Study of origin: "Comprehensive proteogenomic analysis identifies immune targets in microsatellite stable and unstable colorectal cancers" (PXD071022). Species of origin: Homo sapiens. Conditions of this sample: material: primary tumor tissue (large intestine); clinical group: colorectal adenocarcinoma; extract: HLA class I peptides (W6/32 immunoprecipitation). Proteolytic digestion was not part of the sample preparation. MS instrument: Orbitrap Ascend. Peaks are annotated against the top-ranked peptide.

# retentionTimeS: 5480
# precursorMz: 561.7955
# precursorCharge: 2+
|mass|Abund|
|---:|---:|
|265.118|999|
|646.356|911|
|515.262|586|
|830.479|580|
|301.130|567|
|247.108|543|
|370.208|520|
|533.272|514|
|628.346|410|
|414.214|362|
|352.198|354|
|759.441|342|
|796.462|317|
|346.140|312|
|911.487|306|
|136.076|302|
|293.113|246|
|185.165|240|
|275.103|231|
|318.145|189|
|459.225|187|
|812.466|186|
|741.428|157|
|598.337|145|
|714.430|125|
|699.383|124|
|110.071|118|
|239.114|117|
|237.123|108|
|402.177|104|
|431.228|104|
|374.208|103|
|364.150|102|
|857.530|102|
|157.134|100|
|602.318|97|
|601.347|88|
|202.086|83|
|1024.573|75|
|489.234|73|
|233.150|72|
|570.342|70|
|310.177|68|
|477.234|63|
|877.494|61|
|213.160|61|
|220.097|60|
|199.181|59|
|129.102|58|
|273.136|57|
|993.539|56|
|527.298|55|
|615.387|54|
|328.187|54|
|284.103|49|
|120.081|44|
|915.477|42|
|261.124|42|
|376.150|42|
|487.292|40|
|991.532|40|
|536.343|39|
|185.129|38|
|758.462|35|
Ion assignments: immonium H (110.071), immonium Y (136.076), int(AL-CO) (157.134), int(AL) (185.129), y2 (233.150), int(HT) (239.114), a2 (265.118), int(YH-CO) (273.136), b2-H2O (275.103), b2 (293.113), int(YH) (301.130), b3-H2O (346.140), y3-H2O (352.198), b3 (364.150), y3 (370.208), int(YHT) (402.177), int(LYH) (414.214), b4-H2O (459.225), b4 (477.234), y4-H2O (515.262), int(LLYH) (527.298), y4 (533.272), y5-H2O (628.346), y5 (646.356), y6-H2O (741.428), y6 (759.441), y7-H2O (812.466), y7 (830.479), y8 (993.539)
Proposed sequence: EYALLYHTL
Certainty: very high
Matched intensity: 70%
Bonds covered: 7 of 8
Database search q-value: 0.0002
Protein match: Diamine oxidase [copper-containing] (AOC1, P19801)
Organism: Homo sapiens
Precursor neutral mass: 1121.576 Da
Residues whose order the peaks leave open: T8-L9
Likely interfering peptide: VLDPYLLKY [z=2] - b2 (213.160), y2 (310.177), b3 (328.187), y4 (536.343), y6 (796.462), y7 (911.487), y8 (1024.573)